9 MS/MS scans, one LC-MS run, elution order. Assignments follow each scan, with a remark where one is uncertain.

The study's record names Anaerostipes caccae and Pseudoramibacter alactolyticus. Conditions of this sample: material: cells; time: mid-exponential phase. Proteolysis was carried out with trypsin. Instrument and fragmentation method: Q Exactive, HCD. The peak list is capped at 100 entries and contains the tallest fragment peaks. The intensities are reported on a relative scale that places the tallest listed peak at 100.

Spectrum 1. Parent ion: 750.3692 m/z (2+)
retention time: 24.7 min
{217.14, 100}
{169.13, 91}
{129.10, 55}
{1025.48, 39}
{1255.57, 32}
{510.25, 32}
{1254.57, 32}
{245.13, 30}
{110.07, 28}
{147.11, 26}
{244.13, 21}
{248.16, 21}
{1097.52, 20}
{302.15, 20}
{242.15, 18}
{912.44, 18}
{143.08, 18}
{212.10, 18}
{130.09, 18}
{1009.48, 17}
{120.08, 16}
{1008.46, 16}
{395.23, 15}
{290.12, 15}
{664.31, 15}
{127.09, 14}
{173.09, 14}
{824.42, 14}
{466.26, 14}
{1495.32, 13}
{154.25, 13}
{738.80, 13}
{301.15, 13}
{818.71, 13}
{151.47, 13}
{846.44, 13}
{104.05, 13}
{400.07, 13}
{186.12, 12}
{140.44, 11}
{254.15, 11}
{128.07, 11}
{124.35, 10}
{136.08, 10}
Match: LMGTANSNTVDFTK with an M+1 precursor
Certainty: near certain
PTMs: none | Chemical formula: C63H103N17O23S | Calculated mass: 1497.7133 Da | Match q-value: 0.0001 | From protein: Chlorophyll synthesis pathway protein BchC (ANACAC_02666, B0MGF5) | Protein positions: 291-304 | Residues the ladder does not order: L1-M2, T4-A5, N6-S7, N8-V10
Fragment assignments: 217.14 a2, 129.10 y1-H2O, 1025.48 y9, 1255.57 y12 13C, 510.25 y4, 1254.57 y12, 245.13 b2, 147.11 y1, 248.16 y2, 302.15 b3, 130.09 y1-NH3, 120.08 immonium F, 1008.46 y9-NH3, 395.23 y3, 290.12 internal-MGT, 173.09 internal-TA, 824.42 y7, 104.05 immonium M

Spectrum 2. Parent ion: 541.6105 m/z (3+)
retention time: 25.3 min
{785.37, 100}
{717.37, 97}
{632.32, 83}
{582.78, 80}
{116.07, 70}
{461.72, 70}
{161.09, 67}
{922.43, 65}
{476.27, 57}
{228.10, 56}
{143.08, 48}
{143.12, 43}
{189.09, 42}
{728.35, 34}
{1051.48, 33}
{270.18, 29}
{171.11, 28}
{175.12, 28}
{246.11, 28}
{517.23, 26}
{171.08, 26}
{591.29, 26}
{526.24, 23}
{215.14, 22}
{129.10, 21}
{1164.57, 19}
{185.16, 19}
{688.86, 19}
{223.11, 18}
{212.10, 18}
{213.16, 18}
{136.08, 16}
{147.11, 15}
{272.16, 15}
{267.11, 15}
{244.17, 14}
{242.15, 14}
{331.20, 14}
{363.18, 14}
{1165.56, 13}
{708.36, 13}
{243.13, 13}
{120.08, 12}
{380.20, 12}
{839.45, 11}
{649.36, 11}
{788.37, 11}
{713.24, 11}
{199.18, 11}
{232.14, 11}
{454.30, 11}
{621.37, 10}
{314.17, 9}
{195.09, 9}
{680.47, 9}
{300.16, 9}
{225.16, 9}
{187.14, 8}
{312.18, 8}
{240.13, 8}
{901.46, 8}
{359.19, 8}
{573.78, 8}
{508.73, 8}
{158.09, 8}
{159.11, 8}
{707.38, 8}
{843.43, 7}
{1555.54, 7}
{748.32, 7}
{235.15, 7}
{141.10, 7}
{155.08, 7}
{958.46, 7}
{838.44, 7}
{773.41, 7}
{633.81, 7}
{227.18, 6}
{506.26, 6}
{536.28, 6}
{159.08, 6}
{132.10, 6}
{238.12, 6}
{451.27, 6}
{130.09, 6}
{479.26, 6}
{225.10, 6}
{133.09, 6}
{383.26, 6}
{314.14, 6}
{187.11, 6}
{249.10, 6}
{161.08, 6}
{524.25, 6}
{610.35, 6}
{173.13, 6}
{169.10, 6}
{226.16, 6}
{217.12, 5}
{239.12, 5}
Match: STGLVLEHGHDLMGR with an M+1 precursor
Certainty: near certain
PTMs: none | Chemical formula: C68H112N22O22S | Calculated mass: 1620.8042 Da | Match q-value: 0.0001 | From protein: Homoserine kinase (ANACAC_03243, B0MH06) | Protein positions: 381-395 | Residues the ladder does not order: S1-T2
Fragment assignments: 785.37 y7, 717.37 y13++, 632.32 y11++, 582.78 y10++, 461.72 y8++, 161.09 a2, 922.43 y8, 476.27 y4, 228.10 b3-H2O, 143.12 internal-GL-CO, 189.09 b2, 728.35 y6, 1051.48 y9, 270.18 internal-GLV, 171.11 internal-GL, 175.12 y1, 246.11 b3, 517.23 y9-H2O++, 171.08 b2-H2O, 591.29 y5, 526.24 y9++, 215.14 internal-LE-CO, 1164.57 y10, 185.16 internal-LV-CO, 688.86 y12++, 213.16 internal-LV, 272.16 internal-TGL, 267.11 internal-EH, 331.20 a4, 363.18 y3, 708.36 y13-H2O++, 243.13 internal-LE, 380.20 internal-LEH, 232.14 y2, 195.09 internal-HG, 359.19 b4, 573.78 b11++, 158.09 y1-NH3, 159.08 internal-TG, 383.26 internal-GLVL, 249.10 internal-EH-H2O, 239.12 internal-EH-CO

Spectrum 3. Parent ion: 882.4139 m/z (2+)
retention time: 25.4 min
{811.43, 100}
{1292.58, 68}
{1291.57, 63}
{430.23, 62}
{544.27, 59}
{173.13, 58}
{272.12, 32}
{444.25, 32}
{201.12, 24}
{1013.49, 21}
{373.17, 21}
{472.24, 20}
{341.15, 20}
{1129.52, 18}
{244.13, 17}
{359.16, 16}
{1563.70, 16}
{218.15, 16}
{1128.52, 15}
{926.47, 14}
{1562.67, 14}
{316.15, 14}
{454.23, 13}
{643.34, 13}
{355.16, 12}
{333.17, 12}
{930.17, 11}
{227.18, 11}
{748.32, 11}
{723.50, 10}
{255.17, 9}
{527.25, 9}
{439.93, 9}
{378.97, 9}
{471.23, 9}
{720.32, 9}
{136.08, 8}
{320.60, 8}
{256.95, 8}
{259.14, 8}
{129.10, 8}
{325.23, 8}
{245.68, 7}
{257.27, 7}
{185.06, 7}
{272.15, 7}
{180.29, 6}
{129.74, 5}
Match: SIDGVYDSDPAVNPDAK with an M+1 precursor
Certainty: near certain
PTMs: none | Chemical formula: C75H115N19O30 | Calculated mass: 1761.8057 Da | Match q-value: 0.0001 | From protein: Uridylate kinase (pyrH, B0MD61) | Protein positions: 164-180 | Residues the ladder does not order: S1-I2, P10-A11, A16-K17
Fragment assignments: 811.43 y8, 1292.58 y12 13C, 1291.57 y12, 430.23 y4, 544.27 y5, 173.13 a2, 272.12 internal-DGV, 444.25 a5, 201.12 b2, 1013.49 y10, 373.17 b4, 472.24 b5, 1129.52 y11 13C, 218.15 y2, 1128.52 y11, 926.47 y9, 316.15 b3, 454.23 b5-H2O, 643.34 y6, 355.16 b4-H2O, 333.17 y3, 527.25 y5-NH3, 136.08 immonium Y, 129.10 y1-H2O

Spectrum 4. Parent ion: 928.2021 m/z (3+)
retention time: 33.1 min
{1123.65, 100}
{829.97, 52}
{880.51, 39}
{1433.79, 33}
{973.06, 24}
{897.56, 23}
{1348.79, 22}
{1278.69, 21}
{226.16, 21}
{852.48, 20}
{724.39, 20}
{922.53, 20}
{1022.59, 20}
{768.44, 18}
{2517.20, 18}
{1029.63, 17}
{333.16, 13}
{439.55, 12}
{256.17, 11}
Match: LILC(cam)SHLGKPKGEPKPELSLAPVAAR with an M+1 precursor
Certainty: toss-up
Fragment assignments: 1123.65 y11, 829.97 b15++, 880.51 y17++, 1433.79 b13, 973.06 y19++, 897.56 y9, 1348.79 y13, 226.16 internal-KP, 852.48 y24+++, 724.39 b6, 1022.59 b9

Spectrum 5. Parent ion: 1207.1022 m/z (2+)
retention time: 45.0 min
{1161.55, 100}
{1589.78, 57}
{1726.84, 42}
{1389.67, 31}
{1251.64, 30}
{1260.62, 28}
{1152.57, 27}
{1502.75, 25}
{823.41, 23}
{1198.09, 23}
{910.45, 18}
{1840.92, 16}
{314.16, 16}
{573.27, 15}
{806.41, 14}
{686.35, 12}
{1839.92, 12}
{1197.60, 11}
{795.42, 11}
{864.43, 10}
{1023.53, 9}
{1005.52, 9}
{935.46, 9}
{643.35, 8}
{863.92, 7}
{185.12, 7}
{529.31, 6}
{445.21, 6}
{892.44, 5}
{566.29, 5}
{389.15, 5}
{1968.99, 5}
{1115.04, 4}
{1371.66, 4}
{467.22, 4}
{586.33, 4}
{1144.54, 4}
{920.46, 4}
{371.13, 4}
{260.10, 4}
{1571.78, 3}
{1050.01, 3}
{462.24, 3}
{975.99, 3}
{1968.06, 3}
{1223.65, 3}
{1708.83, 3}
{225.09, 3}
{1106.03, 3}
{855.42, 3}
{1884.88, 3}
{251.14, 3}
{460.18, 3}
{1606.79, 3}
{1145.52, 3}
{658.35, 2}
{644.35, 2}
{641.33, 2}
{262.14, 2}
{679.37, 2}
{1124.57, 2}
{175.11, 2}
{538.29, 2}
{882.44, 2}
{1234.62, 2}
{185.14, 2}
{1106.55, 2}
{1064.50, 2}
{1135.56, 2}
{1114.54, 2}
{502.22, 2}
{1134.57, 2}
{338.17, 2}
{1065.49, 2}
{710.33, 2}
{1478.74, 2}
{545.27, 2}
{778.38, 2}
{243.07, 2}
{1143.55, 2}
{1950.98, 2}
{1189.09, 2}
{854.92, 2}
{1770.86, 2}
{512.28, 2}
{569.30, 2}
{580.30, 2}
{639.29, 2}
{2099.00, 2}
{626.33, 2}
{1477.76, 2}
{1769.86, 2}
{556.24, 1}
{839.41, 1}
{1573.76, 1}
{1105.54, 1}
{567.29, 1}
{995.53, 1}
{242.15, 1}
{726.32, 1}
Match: AIEMQLHSLEVPEEYGGPGLSR with an M+1 precursor
Certainty: near certain
PTMs: none | Chemical formula: C105H166N28O35S | Calculated mass: 2411.1791 Da | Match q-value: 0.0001 | From protein: Acyl-CoA dehydrogenase, C-terminal domain protein (ANACAC_01346, B0MCQ4) | Protein positions: 45-66 | Residues the ladder does not order: A1-I2, P18-R22
Fragment assignments: 1161.55 y11, 1589.78 y15, 1726.84 y16, 1389.67 y13, 1251.64 b11, 1260.62 y12, 1152.57 b10, 1502.75 y14, 823.41 b7, 1198.09 parent-NH3++, 910.45 b8, 1840.92 y17 13C, 573.27 b5, 806.41 y8, 686.35 b6, 1839.92 y17, 1197.60 parent-H2O++, 795.42 a7, 864.43 y16++ 13C, 1023.53 b9, 1005.52 b9-H2O, 935.46 y9, 643.35 y7, 863.92 y16++, 529.31 y5, 445.21 b4, 892.44 b8-H2O, 389.15 internal-EMQ, 1115.04 y20++ 13C, 1371.66 y13-H2O, 467.22 internal-HSLE, 586.33 y6, 1144.54 y11-NH3, 920.46 y17++, 1571.78 y15-H2O, 1050.01 y19++, 975.99 y18-NH3++, 1223.65 a11, 1708.83 y16-H2O, 1106.03 y20-NH3++, 855.42 y16-NH3++, 1606.79 b14, 1124.57 a10, 1234.62 b11-NH3, 1064.50 y10, 1135.56 b10-NH3, 1114.54 y20++, 1134.57 b10-H2O, 1143.55 y11-H2O, 1950.98 y18-NH3, 854.92 y16-H2O++, 1770.86 b15 13C, 512.28 y5-NH3, 569.30 y6-NH3, 2099.00 y19, 626.33 b11++, 1477.76 b13, 1769.86 b15, 556.24 b5-NH3, 1105.54 y20-H2O++, 995.53 a9

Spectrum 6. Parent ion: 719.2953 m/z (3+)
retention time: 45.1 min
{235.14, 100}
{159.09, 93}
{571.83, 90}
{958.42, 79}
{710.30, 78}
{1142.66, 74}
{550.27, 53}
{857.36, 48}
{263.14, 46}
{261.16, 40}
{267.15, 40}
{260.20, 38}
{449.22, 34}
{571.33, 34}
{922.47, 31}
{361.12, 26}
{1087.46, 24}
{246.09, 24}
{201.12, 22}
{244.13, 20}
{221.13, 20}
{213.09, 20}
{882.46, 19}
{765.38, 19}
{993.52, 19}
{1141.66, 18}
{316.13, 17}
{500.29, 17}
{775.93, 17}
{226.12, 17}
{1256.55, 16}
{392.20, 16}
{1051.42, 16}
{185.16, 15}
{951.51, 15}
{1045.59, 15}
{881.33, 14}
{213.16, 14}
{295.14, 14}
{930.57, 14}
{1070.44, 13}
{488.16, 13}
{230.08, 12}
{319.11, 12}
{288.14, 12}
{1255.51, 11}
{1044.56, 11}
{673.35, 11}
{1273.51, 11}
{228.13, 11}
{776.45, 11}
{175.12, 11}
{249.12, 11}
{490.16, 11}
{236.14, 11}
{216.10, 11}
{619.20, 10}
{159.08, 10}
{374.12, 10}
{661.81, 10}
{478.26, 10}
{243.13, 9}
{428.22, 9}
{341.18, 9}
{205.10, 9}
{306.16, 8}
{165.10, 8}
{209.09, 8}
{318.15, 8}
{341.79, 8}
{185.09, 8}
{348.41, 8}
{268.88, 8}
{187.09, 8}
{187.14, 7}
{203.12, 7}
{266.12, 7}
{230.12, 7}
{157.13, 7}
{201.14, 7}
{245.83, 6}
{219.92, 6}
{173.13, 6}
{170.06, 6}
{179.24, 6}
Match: YVMNDEEWETFC(cam)TGMNK with an M+2 precursor
Certainty: near certain
PTMs: carbamidomethylation on C12 | Chemical formula: C92H132N22O32S3 | Calculated mass: 2152.8540 Da | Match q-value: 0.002 | From protein: Inosose dehydratase (iolE, B0MFL3) | Protein positions: 127-143 | Residues the ladder does not order: Y1-V2, M3-E7, N16-K17
Fragment assignments: 235.14 a2, 159.09 immonium W, 958.42 y8, 710.30 y6, 550.27 y5, 857.36 y7, 263.14 b2, 261.16 y2, 449.22 y4, 361.12 internal-MND, 1087.46 y9, 244.13 y2-NH3, 392.20 y3, 881.33 b7, 1070.44 y9-NH3, 488.16 internal-NDEE, 319.11 internal-C(cam)TG, 1255.51 y10-H2O, 1273.51 y10, 490.16 internal-MNDE, 374.12 internal-DEE

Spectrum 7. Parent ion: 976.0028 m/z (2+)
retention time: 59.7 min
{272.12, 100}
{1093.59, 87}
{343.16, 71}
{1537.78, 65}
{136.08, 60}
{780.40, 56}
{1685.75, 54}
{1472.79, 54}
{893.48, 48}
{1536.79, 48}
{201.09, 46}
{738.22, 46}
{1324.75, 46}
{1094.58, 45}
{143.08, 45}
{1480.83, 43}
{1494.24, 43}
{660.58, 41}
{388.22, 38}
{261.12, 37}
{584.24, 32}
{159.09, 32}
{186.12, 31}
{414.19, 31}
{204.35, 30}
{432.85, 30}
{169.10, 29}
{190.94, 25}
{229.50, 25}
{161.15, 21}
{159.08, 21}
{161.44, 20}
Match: AAEAAGSDALSLINTLTGM(ox)K with an M+1 precursor
Certainty: very likely
PTMs: oxidation on M19 | Chemical formula: C81H140N22O31S | Calculated mass: 1948.9776 Da | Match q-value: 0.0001 | From protein: Dihydroorotate dehydrogenase (pyrD, B0MGQ9) | Protein positions: 177-196 | Residues the ladder does not order: G6-L10, S11-L12, N14-K20
Fragment assignments: 272.12 b3, 1093.59 y10, 343.16 b4, 780.40 y7, 1472.79 y15-CH4SO, 893.48 y8, 1536.79 y15, 143.08 b2, 388.22 y4-CH4SO, 414.19 b5

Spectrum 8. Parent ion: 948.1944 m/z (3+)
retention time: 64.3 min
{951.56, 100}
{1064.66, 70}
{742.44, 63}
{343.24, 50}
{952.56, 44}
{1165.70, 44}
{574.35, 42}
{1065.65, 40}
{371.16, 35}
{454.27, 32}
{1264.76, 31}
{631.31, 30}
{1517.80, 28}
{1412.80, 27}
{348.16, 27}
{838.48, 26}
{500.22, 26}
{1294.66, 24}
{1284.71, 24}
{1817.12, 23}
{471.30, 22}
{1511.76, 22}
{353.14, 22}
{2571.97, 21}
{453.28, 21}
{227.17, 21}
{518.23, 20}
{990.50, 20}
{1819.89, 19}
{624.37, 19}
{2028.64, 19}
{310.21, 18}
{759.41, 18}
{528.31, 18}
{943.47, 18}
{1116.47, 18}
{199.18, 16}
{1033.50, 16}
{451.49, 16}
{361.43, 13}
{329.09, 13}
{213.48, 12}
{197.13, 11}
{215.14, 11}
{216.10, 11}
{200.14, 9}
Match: AAIRPDTILITVM(ox)FANNEIGTIQPVK with an M+1 precursor
Certainty: very likely
PTMs: oxidation on M13 | Chemical formula: C127H213N33O38S | Calculated mass: 2840.5470 Da | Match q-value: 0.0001 | From protein: Cysteine desulfurase IscS (nifS, B0MA19) | Protein positions: 136-161 | Residues the ladder does not order: A1-I8, M13-I19, G20-I22, P24-K26
Fragment assignments: 951.56 b9, 1064.66 b10, 742.44 y7, 343.24 y3, 1165.70 b11, 574.35 b11-H2O++, 454.27 y4-NH3, 1264.76 b12, 348.16 internal-TVM(ox), 838.48 b8, 1284.71 y23-H2O++, 471.30 y4, 453.28 y4-H2O, 227.17 internal-IL, 624.37 b12-NH3++, 199.18 internal-IL-CO, 215.14 internal-TI

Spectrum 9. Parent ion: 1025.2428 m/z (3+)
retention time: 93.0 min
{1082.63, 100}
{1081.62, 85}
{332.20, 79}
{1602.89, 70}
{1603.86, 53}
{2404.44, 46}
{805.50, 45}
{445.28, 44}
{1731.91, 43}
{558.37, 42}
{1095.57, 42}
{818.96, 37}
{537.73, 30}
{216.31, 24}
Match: ALFIINPSSGKQNIEATLQEIMSTLILK with an M+1 precursor
Certainty: toss-up
Fragment assignments: 332.20 b3, 805.50 y7, 445.28 b4, 558.37 b5